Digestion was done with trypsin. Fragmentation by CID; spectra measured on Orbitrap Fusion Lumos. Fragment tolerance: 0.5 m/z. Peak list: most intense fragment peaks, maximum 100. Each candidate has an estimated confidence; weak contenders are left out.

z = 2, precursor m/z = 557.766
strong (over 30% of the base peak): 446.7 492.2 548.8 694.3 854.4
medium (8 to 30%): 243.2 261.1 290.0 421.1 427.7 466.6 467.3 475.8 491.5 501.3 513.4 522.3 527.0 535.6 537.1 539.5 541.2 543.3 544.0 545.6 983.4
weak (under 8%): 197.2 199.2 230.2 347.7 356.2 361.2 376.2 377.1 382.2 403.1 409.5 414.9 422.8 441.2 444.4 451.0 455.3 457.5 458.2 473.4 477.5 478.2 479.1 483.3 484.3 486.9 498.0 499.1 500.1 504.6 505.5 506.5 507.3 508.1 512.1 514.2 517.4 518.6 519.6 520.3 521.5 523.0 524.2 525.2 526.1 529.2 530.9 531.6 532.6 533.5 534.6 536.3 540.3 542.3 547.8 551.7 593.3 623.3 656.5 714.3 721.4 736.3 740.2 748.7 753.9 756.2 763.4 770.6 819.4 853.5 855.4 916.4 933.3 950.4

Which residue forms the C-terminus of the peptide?
L/I, leucine or isoleucine.

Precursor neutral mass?
It comes to 1113.517 Da, via (m/z − 1.00728) × 2.

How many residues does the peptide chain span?
7 residues long.

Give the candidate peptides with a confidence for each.
(+229.16)-EYTAC(+57.02)EL
Probability correct: 99%

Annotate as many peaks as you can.
| m/z | ion |
|---|---|
| 243.2 | y(2)-H2O |
| 261.1 | y(2) |
| 403.1 | y(3)-H2O |
| 421.1 | y(3) |
| 492.2 | y(4) |
| 522.3 | b(2) |
| 548.8 | precursor-H2O^2 |
| 593.3 | y(5) |
| 623.3 | b(3) |
| 694.3 | b(4) |
| 756.2 | y(6) |
| 854.4 | b(5) |
| 855.4 | b(5) M+1 |
| 983.4 | b(6) |

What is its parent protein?
Phenylalanine--tRNA ligase beta subunit (Farsb, Q68FT7), residues 191 to 197; it is shared, with other genes numbering 1.

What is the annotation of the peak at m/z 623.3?
m/z 623.3 is assigned as b(3), that is, the first 3 residues (EYT), charge 1+.

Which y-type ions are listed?
y2, y3, y4, y5 and y6.